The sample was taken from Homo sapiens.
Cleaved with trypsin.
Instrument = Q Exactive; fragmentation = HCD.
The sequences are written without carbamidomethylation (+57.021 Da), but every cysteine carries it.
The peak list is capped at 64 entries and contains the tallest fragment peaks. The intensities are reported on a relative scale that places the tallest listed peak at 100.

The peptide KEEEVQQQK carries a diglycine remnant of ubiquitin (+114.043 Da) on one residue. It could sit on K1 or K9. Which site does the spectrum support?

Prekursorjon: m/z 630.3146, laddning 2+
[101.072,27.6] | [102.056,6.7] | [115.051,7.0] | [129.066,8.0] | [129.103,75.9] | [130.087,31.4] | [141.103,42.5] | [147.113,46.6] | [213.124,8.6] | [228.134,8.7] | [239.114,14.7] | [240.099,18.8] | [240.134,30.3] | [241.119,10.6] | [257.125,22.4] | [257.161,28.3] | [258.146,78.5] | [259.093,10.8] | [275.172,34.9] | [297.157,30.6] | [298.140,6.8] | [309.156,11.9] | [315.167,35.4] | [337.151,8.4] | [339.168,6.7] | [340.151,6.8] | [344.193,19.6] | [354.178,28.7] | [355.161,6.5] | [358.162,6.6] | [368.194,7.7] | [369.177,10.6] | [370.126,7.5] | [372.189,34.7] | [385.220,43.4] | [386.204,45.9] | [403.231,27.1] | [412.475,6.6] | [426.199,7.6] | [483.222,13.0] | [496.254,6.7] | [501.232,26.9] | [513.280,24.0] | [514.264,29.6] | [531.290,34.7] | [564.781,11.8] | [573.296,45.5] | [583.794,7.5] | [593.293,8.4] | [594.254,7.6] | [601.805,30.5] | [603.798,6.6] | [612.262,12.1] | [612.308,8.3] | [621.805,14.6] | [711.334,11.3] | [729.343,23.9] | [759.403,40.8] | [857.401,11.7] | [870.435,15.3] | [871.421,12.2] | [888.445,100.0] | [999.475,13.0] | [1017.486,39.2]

It is K1, and not K9, that fits y1 at 147.113, y6 at 759.403 and y7 at 888.445. K1 carries the modification: K[GG]EEEVQQQK.

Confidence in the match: 99%
Annotation: y1 147.113; y2 275.172; y3 403.231; y4 531.290; y6 759.403; y7 888.445; y8 1017.486; b2 372.189; b3 501.232; b5 729.343; b6 857.401; y1-H2O 129.103; y1-NH3 130.087; y2-H2O 257.161; y2-NH3 258.146; y3-H2O 385.220; y3-NH3 386.204; y4-H2O 513.280; y4-NH3 514.264; y7-H2O 870.435; y7-NH3 871.421; y8-H2O 999.475; b2-H2O 354.178; b2-NH3 355.161; b3-H2O 483.222; b4-H2O 612.262; b5-H2O 711.334; a2 344.193; precursor-NH3++ 621.805; VQ internal 228.134; QQ internal 257.125; EE internal 259.093; EEV-H2O internal 340.151; EEV internal 358.162; imm(Q) 101.072; imm(E) 102.056